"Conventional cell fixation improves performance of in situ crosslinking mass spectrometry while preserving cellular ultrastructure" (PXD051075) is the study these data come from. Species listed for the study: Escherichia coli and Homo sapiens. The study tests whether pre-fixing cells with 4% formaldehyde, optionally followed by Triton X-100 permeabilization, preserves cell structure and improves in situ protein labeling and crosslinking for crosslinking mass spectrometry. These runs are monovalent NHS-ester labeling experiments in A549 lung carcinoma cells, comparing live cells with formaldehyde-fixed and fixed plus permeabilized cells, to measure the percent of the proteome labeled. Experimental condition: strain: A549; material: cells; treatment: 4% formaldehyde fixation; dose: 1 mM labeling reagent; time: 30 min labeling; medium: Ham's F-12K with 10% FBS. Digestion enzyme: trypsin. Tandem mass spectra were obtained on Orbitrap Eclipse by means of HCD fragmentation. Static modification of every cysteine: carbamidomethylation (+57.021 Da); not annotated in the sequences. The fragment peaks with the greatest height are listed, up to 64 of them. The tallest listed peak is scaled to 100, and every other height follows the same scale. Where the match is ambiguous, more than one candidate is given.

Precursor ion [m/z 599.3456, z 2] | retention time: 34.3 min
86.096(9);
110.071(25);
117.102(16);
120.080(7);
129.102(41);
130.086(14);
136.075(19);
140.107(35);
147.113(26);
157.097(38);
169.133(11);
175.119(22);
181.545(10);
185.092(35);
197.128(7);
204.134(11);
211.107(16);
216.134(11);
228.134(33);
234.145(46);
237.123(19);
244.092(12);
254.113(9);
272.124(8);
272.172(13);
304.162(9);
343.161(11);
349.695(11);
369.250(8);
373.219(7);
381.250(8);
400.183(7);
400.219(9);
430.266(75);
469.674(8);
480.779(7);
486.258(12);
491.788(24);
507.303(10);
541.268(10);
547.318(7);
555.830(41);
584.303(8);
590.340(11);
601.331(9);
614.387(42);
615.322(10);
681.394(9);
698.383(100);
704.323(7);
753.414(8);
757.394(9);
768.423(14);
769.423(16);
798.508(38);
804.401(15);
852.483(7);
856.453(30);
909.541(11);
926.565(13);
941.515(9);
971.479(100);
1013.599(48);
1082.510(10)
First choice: SPSQK(prop)K(prop)PVSK, 0.90
Chemical formula: C53H92N14O17
Monoisotopic mass: 1196.6765 Da
Error: +0.1 ppm
Explained intensity: 47%
Backbone bonds with an ion: 8 of 9
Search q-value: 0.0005
Protein match: Core histone macro-H2A.1 (MACROH2A1, O75367)
Species: Homo sapiens
Observed mass: 1196.677 Da
Matched peaks: 147.113: y1; 234.145: y2; 430.266: y4; 614.387: y5; 798.508: y6; 926.565: y7; 1013.599: y8; 507.303: y8++; 555.830: y9++; 185.092: b2; 272.124: b3; 400.183: b4; 584.303: b5; 768.423: b6; 129.102: y1-H2O; 130.086: y1-NH3; 216.134: y2-H2O; 909.541: y7-NH3; 547.318: y9-NH3++; 254.113: b3-H2O; 157.097: a2; 590.340: precursor-H2O++; 169.133: internal PV-CO; 197.128: internal PV; 369.250: internal K(prop)K(prop); 381.250: internal K(prop)PV; 400.219: internal SQK(prop); 681.394: internal PSQK(prop)K(prop)